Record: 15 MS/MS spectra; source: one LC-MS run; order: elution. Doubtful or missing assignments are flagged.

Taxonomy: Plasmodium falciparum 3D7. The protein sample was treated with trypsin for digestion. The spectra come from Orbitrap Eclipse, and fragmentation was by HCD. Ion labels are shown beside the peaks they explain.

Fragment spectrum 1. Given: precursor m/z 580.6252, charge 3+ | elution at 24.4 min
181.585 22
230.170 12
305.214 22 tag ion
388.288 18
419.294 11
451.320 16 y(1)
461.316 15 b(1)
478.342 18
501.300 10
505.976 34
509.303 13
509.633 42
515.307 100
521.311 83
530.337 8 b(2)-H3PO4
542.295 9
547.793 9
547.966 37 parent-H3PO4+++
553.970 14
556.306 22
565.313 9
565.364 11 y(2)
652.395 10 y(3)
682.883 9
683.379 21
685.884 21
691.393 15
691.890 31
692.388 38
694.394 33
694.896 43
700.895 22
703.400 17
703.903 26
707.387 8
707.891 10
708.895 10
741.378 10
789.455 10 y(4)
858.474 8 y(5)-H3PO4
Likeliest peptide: [+304.2071]-RS[+79.9663]RS[+79.9663]HSNK[+304.2071] (confidence 0.90)

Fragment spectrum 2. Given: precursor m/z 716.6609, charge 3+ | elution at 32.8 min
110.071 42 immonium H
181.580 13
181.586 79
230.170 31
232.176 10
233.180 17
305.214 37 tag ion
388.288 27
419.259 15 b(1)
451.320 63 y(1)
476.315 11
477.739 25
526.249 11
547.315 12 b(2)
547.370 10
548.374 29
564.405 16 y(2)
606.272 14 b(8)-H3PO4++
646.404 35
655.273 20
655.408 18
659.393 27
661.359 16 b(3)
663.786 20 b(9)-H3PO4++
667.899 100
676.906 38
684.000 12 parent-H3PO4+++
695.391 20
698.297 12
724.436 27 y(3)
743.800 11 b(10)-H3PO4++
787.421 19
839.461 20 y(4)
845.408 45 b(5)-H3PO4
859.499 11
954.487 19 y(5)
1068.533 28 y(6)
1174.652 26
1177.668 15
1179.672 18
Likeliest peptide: [+304.2071]-NQNS[+79.9663]DHNDDC[+57.0215]IK[+304.2071] (confidence 0.99)

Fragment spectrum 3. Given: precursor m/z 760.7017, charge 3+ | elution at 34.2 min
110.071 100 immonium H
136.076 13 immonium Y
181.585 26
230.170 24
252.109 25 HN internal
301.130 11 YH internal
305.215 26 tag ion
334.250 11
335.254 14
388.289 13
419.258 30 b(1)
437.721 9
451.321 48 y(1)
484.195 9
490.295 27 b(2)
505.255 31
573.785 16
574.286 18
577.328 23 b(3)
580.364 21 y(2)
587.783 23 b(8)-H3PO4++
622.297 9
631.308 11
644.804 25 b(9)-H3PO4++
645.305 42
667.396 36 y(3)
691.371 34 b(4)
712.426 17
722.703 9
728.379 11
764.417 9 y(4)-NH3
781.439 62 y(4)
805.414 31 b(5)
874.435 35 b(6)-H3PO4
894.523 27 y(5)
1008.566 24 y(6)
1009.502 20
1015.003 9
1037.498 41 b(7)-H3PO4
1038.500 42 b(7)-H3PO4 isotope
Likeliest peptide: [+304.2071]-NASNNS[+79.9663]YHNINSEK[+304.2071] (confidence 0.99)

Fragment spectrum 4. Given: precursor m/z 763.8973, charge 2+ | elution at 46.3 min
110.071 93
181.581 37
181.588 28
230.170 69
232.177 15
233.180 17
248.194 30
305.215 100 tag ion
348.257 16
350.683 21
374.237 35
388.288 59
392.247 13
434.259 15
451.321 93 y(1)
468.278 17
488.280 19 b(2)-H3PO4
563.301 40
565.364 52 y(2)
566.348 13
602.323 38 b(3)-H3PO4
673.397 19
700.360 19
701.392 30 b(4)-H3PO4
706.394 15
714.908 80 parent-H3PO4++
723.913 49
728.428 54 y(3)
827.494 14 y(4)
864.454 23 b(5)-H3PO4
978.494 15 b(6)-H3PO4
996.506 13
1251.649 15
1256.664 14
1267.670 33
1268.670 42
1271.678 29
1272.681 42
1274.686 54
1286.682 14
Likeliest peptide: [+304.2071]-S[+79.9663]NNVYNK[+304.2071] (confidence 0.99)

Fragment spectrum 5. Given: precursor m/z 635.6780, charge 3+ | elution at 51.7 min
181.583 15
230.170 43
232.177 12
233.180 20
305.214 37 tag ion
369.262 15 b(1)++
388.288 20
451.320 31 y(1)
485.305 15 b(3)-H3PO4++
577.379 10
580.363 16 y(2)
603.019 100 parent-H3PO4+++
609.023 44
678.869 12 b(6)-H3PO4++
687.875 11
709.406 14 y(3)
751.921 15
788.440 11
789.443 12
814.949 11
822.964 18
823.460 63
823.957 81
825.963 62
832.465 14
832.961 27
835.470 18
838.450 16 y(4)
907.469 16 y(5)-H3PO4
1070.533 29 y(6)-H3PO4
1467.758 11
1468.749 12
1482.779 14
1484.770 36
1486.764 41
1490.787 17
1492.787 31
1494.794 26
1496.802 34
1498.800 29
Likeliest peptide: [+304.2071]-K[+304.2071]YS[+79.9663]EEEK[+304.2071] (confidence 0.99)

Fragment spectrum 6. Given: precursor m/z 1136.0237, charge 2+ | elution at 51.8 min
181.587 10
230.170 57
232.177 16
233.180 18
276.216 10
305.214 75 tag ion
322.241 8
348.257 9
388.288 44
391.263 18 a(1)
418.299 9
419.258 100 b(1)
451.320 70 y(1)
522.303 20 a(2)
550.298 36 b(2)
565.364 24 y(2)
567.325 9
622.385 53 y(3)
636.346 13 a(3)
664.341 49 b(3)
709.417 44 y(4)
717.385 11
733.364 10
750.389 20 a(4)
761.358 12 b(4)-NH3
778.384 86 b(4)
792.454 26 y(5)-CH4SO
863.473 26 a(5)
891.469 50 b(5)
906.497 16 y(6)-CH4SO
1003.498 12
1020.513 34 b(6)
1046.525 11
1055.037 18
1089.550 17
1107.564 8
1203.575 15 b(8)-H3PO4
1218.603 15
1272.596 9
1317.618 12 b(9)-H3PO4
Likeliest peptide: [+304.2071]-NMNNLES[+79.9663]NNM[+15.9949]SGNK[+304.2071] (confidence 0.99)

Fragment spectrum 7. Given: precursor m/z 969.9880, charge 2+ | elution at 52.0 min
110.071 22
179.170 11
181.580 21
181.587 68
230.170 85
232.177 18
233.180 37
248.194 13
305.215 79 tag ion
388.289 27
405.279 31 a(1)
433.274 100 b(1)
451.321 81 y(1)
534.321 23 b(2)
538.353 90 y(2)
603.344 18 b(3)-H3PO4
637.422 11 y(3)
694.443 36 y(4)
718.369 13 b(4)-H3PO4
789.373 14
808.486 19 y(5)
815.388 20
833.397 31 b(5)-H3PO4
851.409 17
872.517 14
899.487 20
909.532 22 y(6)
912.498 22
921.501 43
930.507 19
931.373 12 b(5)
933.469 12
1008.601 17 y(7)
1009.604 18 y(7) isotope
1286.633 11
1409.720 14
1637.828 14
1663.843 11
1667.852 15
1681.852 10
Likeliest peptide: [+304.2071]-QTS[+79.9663]DDVTNGVSK[+304.2071] (confidence 0.99)

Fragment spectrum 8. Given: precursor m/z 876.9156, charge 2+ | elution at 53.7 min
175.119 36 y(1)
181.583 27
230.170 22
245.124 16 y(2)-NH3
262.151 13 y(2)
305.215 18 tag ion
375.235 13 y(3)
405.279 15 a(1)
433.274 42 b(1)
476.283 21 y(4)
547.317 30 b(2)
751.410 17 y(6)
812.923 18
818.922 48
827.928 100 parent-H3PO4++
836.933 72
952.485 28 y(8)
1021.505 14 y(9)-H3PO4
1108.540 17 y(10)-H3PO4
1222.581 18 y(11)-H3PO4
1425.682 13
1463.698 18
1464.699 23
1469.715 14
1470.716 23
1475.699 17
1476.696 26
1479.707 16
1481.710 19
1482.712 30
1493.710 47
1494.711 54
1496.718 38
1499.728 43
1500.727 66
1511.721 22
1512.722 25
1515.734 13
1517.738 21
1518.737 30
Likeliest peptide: [+304.2071]-QNSS[+79.9663]NSFQTLSR (confidence 0.80); [+304.2071]-QNSSNS[+79.9663]FQTLSR (confidence 0.15); [+304.2071]-QNS[+79.9663]SNSFQTLSR (confidence 0.05)
The site of the modification is ambiguous.

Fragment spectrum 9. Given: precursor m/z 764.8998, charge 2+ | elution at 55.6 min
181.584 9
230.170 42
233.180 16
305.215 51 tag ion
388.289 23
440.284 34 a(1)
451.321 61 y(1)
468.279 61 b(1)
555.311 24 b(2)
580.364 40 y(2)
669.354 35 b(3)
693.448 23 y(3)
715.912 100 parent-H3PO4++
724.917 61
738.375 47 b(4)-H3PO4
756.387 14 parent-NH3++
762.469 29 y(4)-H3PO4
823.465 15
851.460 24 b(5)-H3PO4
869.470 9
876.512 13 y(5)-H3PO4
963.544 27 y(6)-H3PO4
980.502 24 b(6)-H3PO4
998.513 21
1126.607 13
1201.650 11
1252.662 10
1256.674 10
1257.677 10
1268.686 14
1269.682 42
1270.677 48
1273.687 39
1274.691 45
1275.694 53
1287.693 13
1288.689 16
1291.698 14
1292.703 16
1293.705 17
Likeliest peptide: [+304.2071]-YSNS[+79.9663]IEK[+304.2071] (confidence 0.99)

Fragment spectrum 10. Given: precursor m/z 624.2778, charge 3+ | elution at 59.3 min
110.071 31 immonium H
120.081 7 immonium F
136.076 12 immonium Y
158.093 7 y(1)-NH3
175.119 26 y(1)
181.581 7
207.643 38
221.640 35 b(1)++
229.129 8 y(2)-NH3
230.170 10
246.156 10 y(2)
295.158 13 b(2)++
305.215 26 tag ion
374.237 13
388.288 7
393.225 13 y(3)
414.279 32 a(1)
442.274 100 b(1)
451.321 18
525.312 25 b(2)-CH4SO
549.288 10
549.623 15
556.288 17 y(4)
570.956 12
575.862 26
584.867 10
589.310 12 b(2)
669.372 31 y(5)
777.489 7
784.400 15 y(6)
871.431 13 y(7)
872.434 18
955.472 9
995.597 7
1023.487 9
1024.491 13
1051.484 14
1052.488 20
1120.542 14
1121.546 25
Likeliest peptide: [+304.2071]-HM[+15.9949]PS[+79.9663]M[+15.9949]SDLYFAR (confidence 0.90); [+304.2071]-HM[+15.9949]PSM[+15.9949]S[+79.9663]DLYFAR (confidence 0.05)
The site of the modification is ambiguous.

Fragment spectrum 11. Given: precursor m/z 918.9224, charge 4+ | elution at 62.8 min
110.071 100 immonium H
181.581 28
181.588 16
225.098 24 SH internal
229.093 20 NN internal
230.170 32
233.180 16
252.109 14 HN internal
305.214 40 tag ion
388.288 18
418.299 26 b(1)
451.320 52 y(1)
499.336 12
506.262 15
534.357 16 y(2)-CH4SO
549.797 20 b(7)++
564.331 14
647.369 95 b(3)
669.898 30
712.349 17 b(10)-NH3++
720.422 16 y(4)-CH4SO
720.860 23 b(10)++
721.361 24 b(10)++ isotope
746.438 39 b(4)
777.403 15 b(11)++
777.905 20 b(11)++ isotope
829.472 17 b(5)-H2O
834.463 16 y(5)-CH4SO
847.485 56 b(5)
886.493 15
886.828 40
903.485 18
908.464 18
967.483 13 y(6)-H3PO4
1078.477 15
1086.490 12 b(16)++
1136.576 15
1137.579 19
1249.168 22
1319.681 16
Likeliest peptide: [+304.2071]-LNDVTHNNNNIC[+57.0215]DDNNIVSHS[+79.9663]NGEM[+15.9949]K[+304.2071] (confidence 0.85)

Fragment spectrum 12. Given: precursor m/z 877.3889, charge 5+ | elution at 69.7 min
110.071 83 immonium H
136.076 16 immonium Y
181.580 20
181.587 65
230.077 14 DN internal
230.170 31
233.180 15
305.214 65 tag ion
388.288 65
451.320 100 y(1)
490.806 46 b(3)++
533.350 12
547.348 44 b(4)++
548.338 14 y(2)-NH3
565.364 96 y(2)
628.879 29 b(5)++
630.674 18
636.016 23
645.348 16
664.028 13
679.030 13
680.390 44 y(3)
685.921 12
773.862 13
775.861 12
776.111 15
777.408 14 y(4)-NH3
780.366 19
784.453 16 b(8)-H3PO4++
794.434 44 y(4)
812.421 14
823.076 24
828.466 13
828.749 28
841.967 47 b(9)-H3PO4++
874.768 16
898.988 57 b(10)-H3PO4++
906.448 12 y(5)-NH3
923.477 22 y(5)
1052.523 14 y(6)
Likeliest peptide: [+304.2071]-K[+304.2071]NEIYLS[+79.9663]EDNHTNYGDHTS[+79.9663]DNDEENDNK[+304.2071] (confidence 0.40); [+304.2071]-K[+304.2071]NEIYLS[+79.9663]EDNHTNYGDHT[+79.9663]SDNDEENDNK[+304.2071] (confidence 0.25); [+304.2071]-K[+304.2071]NEIYLS[+79.9663]EDNHT[+79.9663]NYGDHTSDNDEENDNK[+304.2071] (confidence 0.15); [+304.2071]-K[+304.2071]NEIYLS[+79.9663]EDNHTNY[+79.9663]GDHTSDNDEENDNK[+304.2071] (confidence 0.10)
The site of the modification is ambiguous.

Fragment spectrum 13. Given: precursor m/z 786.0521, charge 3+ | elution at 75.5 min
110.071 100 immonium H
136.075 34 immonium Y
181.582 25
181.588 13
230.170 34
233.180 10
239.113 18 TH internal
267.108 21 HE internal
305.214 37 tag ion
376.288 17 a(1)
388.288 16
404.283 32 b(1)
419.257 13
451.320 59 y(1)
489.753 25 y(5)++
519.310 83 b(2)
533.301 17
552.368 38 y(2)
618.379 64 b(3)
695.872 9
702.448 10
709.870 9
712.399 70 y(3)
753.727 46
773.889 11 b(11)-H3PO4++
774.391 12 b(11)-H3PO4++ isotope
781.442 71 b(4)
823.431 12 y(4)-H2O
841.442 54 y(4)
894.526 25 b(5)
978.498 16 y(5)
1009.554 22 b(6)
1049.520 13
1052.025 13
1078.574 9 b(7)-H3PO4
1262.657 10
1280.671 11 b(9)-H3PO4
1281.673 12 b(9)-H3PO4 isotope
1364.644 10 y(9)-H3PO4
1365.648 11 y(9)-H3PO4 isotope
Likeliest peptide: [+304.2071]-VDVYLDS[+79.9663]TTHEC[+57.0215]TK[+304.2071] (confidence 0.75); [+304.2071]-VDVYLDST[+79.9663]THEC[+57.0215]TK[+304.2071] (confidence 0.15); [+304.2071]-VDVYLDSTT[+79.9663]HEC[+57.0215]TK[+304.2071] (confidence 0.10)
The site of the modification is ambiguous.

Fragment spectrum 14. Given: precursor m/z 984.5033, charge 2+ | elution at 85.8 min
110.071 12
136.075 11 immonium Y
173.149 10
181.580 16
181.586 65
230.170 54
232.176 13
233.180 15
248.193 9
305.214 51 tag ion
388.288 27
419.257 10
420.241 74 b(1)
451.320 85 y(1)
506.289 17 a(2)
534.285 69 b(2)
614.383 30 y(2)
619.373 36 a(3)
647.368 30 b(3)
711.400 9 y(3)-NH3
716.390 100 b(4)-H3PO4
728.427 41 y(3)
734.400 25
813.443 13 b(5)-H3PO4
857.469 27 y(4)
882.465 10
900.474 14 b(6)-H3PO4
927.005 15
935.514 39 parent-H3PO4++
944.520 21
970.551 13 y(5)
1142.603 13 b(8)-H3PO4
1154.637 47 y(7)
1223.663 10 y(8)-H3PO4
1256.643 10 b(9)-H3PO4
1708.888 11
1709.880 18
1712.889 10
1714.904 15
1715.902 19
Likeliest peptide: [+304.2071]-DNIS[+79.9663]PSLENYK[+304.2071] (confidence 0.90); [+304.2071]-DNISPS[+79.9663]LENYK[+304.2071] (confidence 0.10)
The site of the modification is ambiguous.

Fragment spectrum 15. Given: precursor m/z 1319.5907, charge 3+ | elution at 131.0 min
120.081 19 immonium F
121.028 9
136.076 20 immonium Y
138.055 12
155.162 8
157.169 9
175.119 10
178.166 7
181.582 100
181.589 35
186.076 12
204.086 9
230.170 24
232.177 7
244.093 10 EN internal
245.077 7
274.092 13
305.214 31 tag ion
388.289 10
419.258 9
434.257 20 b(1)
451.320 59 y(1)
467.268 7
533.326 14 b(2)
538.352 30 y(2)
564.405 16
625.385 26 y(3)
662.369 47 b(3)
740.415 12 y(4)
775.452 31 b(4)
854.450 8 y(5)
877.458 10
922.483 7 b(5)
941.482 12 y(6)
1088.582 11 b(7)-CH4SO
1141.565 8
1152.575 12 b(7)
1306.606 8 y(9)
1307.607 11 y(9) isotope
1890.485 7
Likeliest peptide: [+304.2071]-EVELM[+15.9949]ETIENLS[+79.9663]DDIGSNNFSYDSNDSSK[+304.2071] (confidence 0.45); [+304.2071]-EVELM[+15.9949]ETIENLSDDIGS[+79.9663]NNFSYDSNDSSK[+304.2071] (confidence 0.35)
The site of the modification is ambiguous.